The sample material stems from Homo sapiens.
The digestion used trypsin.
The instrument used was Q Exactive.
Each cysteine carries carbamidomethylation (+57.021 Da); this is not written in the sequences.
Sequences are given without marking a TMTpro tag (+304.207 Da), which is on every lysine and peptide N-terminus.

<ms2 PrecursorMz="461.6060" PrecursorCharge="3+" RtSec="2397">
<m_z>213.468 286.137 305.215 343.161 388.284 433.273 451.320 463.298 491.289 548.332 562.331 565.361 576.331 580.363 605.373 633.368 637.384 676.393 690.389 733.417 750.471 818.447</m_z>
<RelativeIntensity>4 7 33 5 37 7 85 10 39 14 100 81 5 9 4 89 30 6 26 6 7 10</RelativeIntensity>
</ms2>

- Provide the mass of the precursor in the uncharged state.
  Neutral mass = 3 × (m/z − 1.00728) = 1381.796 Da.

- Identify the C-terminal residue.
  K, lysine.

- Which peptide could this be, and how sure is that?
  WAAGQNK
Confidence: secure

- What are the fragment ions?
  whole tag 305.22 | y1 451.32 | a1 463.30 | b1 491.29 | y2-NH3 548.33 | b2 562.33 | y2 565.36 | a3 605.37 | b3 633.37 | y3-NH3 676.39 | b4 690.39 | y4-NH3 733.42 | b5 818.45

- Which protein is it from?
  Endothelial differentiation-related factor 1 (EDF1, O60869), residues 44 to 50.

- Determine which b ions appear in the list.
  b1, b2, b3, b4 and b5.

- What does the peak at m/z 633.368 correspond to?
  That peak, m/z 633.368, is b3: the first 3 residues (WAA), charge 1+.

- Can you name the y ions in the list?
  y1 and y2.